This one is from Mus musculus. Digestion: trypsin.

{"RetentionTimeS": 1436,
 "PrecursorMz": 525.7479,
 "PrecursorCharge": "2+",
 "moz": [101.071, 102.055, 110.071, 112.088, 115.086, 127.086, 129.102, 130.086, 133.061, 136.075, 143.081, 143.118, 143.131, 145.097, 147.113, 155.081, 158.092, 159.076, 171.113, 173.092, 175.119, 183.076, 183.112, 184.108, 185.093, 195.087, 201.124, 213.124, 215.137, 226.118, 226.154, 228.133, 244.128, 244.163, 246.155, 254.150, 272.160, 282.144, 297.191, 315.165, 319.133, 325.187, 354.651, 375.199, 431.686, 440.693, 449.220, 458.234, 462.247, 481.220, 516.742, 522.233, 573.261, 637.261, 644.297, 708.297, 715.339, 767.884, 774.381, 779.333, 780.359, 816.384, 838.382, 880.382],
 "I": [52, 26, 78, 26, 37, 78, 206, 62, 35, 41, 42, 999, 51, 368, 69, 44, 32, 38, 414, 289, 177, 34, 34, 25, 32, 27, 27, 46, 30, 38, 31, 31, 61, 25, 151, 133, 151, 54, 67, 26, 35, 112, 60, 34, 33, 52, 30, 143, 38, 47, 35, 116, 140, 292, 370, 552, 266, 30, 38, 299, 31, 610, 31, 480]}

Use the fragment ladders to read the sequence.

The uncharged mass of the precursor at m/z 525.7479 (2+) is 1049.481 Da.

Here is the y series, read from the C-terminus and starting from water plus a proton (19.018):
y1 175.119: +156.101 = R
y2 246.155: +71.036 = A
y3 375.199: +129.044 = E
y4 522.233: +147.034 = M(+15.99)
y5 637.261: +115.028 = D
y6 708.297: +71.036 = A
y7 779.333: +71.036 = A
y8 880.382: +101.049 = T
From: last y ion; to: whole peptide (MH+); difference: 170.11 = a gap, perhaps A + V, or G + L/I

The b series is read from the N-terminus and starts from a proton (1.007):
b2 171.113: +170.106 = a gap, perhaps A + V, or G + L/I
b3 272.160: +101.047 = T

Sequence with mass gaps: [gap 170.106]TAADM[+15.9949]EAR.

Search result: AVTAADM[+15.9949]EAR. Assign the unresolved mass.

AV accounts for the 170.106 gap (calc. 170.106).
Its calculated mass is 1049.481 Da, and the precursor gives 1049.481.

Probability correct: 99%
Annotated peaks: 175.119 = y1 | 246.155 = y2 | 375.199 = y3 | 522.233 = y4 | 637.261 = y5 | 319.133 = y5^2 | 708.297 = y6 | 354.651 = y6^2 | 779.333 = y7 | 880.382 = y8 | 440.693 = y8^2 | 171.113 = b2 | 272.160 = b3 | 158.092 = y1-17 | 458.234 = y4-64 | 573.261 = y5-64 | 644.297 = y6-64 | 715.339 = y7-64 | 816.384 = y8-64 | 431.686 = y8-18^2 | 481.220 = y9-18^2 | 254.150 = b3-18 | 325.187 = b4-18 | 143.118 = a2 | 244.163 = a3 | 516.742 = precursor-18^2 | 115.086 = internal AA-28 | 143.081 = internal AA | 145.097 = internal TA-28 | 155.081 = internal TA-18 | 173.092 = internal TA | 183.112 = internal VT-18 | 201.124 = internal VT | 226.118 = internal TAA-18 | 244.128 = internal TAA | 102.055 = imm E | 112.088 = imm R-17